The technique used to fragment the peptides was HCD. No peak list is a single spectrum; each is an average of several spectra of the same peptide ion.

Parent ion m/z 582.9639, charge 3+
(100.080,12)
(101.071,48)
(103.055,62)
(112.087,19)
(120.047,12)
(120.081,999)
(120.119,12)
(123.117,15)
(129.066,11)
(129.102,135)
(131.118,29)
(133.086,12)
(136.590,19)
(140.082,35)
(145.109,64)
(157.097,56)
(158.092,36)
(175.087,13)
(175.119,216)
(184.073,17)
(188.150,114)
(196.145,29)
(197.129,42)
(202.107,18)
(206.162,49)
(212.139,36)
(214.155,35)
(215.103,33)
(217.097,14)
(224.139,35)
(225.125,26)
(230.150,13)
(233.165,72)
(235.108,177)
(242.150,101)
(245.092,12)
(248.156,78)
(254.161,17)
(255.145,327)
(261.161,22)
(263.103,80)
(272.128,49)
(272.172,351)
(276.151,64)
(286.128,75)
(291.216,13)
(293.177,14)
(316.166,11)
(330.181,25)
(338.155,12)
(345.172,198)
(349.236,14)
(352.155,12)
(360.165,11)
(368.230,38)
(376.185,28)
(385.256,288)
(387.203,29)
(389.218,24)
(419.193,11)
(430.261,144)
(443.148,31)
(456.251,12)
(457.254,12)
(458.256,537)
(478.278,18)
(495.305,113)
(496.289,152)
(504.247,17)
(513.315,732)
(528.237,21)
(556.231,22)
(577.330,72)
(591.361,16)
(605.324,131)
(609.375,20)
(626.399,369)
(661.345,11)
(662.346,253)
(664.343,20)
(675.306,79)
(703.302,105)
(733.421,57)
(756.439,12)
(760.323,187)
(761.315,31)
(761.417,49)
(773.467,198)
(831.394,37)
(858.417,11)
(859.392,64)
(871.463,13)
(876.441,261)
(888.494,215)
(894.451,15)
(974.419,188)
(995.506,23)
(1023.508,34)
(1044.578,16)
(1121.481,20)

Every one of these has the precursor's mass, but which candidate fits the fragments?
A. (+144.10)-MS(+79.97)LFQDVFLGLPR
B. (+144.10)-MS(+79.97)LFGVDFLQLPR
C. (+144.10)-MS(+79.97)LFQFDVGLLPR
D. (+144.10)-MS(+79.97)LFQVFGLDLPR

Choice B, (+144.10)-MS(+79.97)LFGVDFLQLPR.

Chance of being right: 99%
Peak identities:
- imm Q, 101.07
- imm R-NH3, 112.09
- imm F, 120.08
- internal GV-CO, 129.10
- y(2)++, 136.59
- cleaved tag, 145.11
- internal GV, 157.10
- y(1)-NH3+, 158.09
- y(1)+, 175.12
- internal LQ-CO, 214.16
- internal VD, 215.10
- internal LF-CO, 233.17
- internal DF-CO, 235.11
- internal LQ, 242.15
- a(1)+, 248.16
- y(2)-H2O+, 254.16
- y(2)-NH3+, 255.15
- internal LF, 261.16
- internal DF, 263.10
- internal GVD, 272.13
- y(2)+, 272.17
- b(1)+, 276.15
- b(2)-H3PO4+, 345.17
- y(3)-NH3+, 368.23
- internal DFL, 376.19
- y(3)+, 385.26
- internal FLQ, 389.22
- internal FGVD, 419.19
- b(2)+, 443.15
- b(3)-H3PO4+, 458.26
- y(4)-H2O+, 495.31
- y(4)-NH3+, 496.29
- internal DFLQ, 504.25
- y(4)+, 513.32
- a(3)+, 528.24
- b(3)+, 556.23
- b(4)-H3PO4+, 605.32
- y(5)-NH3+, 609.38
- y(5)+, 626.40
- b(5)-H3PO4+, 662.35
- a(4)+, 675.31
- b(4)+, 703.30
- y(6)-NH3+, 756.44
- b(5)+, 760.32
- b(5)+ M+1, 761.32
- b(6)-H3PO4+, 761.42
- y(6)+, 773.47
- a(6)+, 831.39
- b(6)+, 859.39
- y(7)-NH3+, 871.46
- b(7)-H3PO4+, 876.44
- y(7)+, 888.49
- b(7)+, 974.42
- b(8)-H3PO4+, 1023.51
- y(9)+, 1044.58
- b(8)+, 1121.48